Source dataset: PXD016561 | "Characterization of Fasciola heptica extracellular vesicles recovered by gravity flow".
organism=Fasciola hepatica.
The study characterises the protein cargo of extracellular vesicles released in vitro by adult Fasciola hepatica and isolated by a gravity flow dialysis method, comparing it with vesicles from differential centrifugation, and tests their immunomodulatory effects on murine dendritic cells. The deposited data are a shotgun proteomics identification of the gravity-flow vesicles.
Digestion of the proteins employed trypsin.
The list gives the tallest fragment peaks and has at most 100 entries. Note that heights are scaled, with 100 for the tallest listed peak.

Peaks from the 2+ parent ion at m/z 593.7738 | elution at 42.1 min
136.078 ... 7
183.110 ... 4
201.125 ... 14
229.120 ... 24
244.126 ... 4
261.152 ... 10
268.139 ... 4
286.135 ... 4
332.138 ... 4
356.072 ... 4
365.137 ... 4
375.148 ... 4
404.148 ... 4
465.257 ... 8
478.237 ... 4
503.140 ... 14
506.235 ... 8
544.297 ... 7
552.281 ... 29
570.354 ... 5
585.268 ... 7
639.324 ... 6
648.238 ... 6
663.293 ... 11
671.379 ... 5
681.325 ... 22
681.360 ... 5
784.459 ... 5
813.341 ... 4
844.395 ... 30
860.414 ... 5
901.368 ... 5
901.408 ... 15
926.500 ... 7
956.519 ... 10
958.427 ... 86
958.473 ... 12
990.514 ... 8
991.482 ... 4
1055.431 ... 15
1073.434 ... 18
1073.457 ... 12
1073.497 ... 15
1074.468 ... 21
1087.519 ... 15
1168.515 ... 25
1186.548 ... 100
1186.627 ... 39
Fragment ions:
| m/z | ion |
|---|---|
| 136.078 | immonium Y |
| 201.125 | a2+ |
| 229.120 | b2+ |
| 244.126 | y2-NH3+ |
| 261.152 | y2+ |
| 286.135 | b3+ |
| 552.281 | y5+ |
| 585.268 | p-NH3++ |
| 681.325 | y6+ |
| 844.395 | y7+ |
| 901.408 | y8+ |
| 958.427 | y9+ |
| 1055.431 | y10-H2O+ |
| 1073.457 | y10+ |
| 1186.548 | p+ |
ID: LDGGYESGFNK
Estimated confidence: confident
Monoisotopic mass: 1185.5302 Da; Mass error: +2.4 ppm; Matched intensity: 56%; Bonds covered: 7 of 10; Taxon: Fasciola hepatica; Observed mass: 1185.533 Da